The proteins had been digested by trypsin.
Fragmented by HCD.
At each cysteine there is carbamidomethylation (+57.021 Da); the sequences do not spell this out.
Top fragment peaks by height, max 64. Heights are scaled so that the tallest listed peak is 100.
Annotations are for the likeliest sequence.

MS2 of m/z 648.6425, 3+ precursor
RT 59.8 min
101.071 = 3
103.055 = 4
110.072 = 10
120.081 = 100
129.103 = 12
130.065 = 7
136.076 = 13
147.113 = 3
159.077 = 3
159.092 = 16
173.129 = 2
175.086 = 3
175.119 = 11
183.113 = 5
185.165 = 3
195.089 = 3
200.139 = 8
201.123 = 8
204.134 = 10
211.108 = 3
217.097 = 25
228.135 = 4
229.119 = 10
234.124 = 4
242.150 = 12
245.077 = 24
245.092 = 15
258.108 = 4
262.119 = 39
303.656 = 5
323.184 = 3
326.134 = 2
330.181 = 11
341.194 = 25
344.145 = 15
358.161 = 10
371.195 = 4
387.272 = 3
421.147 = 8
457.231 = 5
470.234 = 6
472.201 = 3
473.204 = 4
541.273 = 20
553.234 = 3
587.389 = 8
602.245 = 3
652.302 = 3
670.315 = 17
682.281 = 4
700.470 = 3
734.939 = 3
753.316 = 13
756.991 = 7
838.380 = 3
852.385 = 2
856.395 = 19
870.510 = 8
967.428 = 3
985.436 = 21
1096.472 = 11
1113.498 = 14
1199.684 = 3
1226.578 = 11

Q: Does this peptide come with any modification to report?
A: No modifications to list.

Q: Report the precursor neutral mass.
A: The m/z less the proton mass (1.00728), all multiplied by 3, is 1942.906 Da.

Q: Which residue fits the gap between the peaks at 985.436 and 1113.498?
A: Peak-to-peak difference 128.062; matches glutamine (Q), residue mass 128.059.

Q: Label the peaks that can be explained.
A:
imm. Q	101.071
imm. H	110.072
imm. F	120.081
y1-H2O	129.103
y1	147.113
imm. W	159.092
internal HG	195.089
internal NI-CO	200.139
internal ID-CO	201.123
y2	204.134
internal NI	228.135
internal ID	229.119
a2	234.124
internal LQ	242.150
internal DE	245.077
b2-NH3	245.092
internal QE	258.108
b2	262.119
y3-H2O	323.184
internal DEV-H2O	326.134
y3	341.194
internal DEV	344.145
internal IDE	358.161
internal LQE	371.195
internal IDEV	457.231
y4	470.234
internal NIDE	472.201
b4-NH3	473.204
y5	541.273
b5-NH3	602.245
y6-H2O	652.302
y6	670.315
y7-H2O	838.380
y7	856.395
y8-H2O	967.428
y8	985.436
y9-NH3	1096.472
y9	1113.498
y10	1226.578

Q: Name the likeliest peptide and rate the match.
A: FNIDEVLQEWEAEHGK, 99%
Likely co-fragmented peptide: DATHQEAVSALLRPCLELSLLVR, 4+, precursor 648.60. Ions: y1 175.119, y3 387.272, b5 553.234, y5 587.389, b6 682.281, y6 700.470, b7 753.316, b8 852.385, y10 1199.684